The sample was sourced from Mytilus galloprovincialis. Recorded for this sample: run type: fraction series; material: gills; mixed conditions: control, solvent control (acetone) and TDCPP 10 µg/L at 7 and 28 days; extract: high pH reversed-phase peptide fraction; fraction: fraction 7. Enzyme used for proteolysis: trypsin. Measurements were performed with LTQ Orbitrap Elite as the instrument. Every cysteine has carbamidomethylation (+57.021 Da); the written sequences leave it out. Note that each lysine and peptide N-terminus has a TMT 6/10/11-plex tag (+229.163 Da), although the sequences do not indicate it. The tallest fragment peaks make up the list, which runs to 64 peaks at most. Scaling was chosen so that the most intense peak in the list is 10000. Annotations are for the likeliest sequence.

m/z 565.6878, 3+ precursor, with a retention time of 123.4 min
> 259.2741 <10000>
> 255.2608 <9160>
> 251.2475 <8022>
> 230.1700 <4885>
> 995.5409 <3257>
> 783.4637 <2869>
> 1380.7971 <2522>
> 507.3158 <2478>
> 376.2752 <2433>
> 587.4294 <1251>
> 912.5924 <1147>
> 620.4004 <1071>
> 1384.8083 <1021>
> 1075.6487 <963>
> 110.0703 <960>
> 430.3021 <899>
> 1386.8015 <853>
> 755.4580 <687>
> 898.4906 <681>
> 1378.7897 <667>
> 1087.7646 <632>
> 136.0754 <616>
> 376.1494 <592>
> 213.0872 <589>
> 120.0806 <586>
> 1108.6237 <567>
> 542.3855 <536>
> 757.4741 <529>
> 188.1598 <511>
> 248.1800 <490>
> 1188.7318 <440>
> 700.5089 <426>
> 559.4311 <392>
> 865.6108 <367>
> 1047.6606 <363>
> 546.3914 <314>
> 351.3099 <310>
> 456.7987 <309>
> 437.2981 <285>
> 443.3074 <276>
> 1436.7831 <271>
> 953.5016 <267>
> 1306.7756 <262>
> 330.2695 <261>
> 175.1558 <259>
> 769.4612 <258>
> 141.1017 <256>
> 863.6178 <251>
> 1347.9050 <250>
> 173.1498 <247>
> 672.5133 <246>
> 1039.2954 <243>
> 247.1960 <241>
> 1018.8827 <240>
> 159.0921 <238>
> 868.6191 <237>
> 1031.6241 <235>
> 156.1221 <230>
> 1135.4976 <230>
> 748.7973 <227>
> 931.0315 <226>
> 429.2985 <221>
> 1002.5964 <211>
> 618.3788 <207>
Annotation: 376.2752 is y1, 507.3158 is y2, 620.4004 is y3, 783.4637 is y4, 898.4906 is y5, 995.5409 is y6, 1108.6237 is y7, 587.4294 is b1, 700.5089 is b2, 912.5924 is b4, 456.7987 is b4 2+, 1075.6487 is b5, 1188.7318 is b6, 559.4311 is a1, 672.5133 is a2, 1047.6606 is a5, 376.1494 is internal-PDY, 136.0754 is immonium Y, 230.1700 is intact tag
Interpretation: KLPDYLMK
Estimated confidence: very high
PTMs: only the fixed ones; Chemical formula: C71[13C]12H138N13[15N]3O18S; Protein match: Mitochondria-eating protein (MGAL_10B062570, A0A8B6BF25); Protein positions: 475-482; Order not shown by the fragments: none